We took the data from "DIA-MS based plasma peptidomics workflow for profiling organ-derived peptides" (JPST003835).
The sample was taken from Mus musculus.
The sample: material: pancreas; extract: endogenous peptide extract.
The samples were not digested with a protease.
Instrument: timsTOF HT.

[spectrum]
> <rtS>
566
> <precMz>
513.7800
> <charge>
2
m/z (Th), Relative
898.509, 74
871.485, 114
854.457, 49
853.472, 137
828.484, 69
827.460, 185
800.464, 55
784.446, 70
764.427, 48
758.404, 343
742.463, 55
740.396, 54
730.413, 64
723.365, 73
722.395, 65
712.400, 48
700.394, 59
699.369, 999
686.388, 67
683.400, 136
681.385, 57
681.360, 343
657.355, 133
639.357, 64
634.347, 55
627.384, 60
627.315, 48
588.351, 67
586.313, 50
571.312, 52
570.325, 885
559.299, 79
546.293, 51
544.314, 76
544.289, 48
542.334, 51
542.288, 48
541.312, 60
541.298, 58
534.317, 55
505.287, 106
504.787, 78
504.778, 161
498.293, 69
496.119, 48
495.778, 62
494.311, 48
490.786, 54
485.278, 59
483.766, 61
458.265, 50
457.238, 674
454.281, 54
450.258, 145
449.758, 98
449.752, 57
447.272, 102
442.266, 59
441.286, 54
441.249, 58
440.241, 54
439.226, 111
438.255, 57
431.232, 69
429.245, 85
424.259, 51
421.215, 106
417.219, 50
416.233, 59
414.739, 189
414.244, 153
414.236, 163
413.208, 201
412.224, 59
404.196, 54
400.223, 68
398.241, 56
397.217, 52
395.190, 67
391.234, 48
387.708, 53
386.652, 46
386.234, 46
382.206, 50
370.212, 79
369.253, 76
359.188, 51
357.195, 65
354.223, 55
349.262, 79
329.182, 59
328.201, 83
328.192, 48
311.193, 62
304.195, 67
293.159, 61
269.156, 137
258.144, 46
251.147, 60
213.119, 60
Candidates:
* GAAKELSTLH (confidence 90%)
Modifications: none
Formula: C44H75N13O15
Calculated monoisotopic mass: 1025.5506 Da
Precursor mass error: -5.0 ppm
Bond coverage: 9 of 9
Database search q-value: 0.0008
Precursor neutral mass: 1025.545 Da
Residues the ladder does not order: none
Fragment matches:
  258.144 int KE
  269.156 y_2
  328.201 b_4
  329.182 b_7++
  370.212 y_3
  414.236 y_7++
  429.245 a_5
  439.226 b_5-H2O
  442.266 int AKEL
  449.752 y_8++
  457.238 b_5
  458.265 int KELS
  485.278 y_9++
  504.778 precursor-H2O++
  542.334 a_6
  570.325 b_6
  639.357 b_7-H2O
  657.355 b_7
  681.360 y_6-H2O
  699.369 y_6
  730.413 a_8
  740.396 b_8-H2O
  758.404 b_8
  827.460 y_7
  853.472 b_9-H2O
  854.457 b_9-NH3
  871.485 b_9
  898.509 y_8